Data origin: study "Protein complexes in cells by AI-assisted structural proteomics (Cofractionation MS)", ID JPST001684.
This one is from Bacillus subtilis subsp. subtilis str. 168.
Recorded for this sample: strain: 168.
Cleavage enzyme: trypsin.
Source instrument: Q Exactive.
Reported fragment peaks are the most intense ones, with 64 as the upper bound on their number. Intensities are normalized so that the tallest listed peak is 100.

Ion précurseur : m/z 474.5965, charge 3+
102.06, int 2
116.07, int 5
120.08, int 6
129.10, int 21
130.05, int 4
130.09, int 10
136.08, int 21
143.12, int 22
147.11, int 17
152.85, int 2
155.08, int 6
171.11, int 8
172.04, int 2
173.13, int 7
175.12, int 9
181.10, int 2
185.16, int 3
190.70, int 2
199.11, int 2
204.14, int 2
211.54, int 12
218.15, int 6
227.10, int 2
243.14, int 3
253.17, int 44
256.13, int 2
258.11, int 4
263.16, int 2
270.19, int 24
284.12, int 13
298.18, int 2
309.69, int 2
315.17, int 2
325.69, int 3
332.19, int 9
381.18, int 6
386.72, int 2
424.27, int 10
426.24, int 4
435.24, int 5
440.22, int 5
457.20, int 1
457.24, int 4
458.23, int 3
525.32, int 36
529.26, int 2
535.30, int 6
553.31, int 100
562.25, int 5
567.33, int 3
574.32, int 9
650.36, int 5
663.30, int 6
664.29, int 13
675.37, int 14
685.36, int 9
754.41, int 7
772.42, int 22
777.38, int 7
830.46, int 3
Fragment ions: {"y1": 147.11, "y2": 218.15, "y3": 332.19, "y5": 574.32, "y6": 675.37, "y7": 772.42, "y7^2": 386.72, "y8^2": 435.24, "b2": 270.19, "b4": 424.27, "b5": 553.31, "b6": 650.36, "b6^2": 325.69, "y1-H2O": 129.10, "y1-NH3": 130.09, "y3-NH3": 315.17, "y4-H2O": 457.24, "y4-NH3": 458.23, "y7-H2O": 754.41, "y8-H2O^2": 426.24, "b2-NH3": 253.17, "b3-H2O^2": 175.12, "b5-H2O": 535.30, "b8-H2O": 830.46, "a5": 525.32, "PG internal": 155.08, "PT-CO internal": 171.11, "PT-H2O internal": 181.10, "PT internal": 199.11, "EP internal": 227.10, "E[Methyl]N internal": 258.11, "PGE internal": 284.12, "PTV internal": 298.18, "PGEP internal": 381.18, "imm. E": 102.06}
Putative IDs:
1. LRPGEPPTVE[Methyl]NAK (90%)
Formula: C62H104N18O20
Theoretical neutral mass: 1420.7674 Da
Explained intensity: 74%
Taxon: Bacillus subtilis
Observed mass: 1420.768 Da
Order not fixed by the main ion series: L1-R2, P3-G4, V9-E10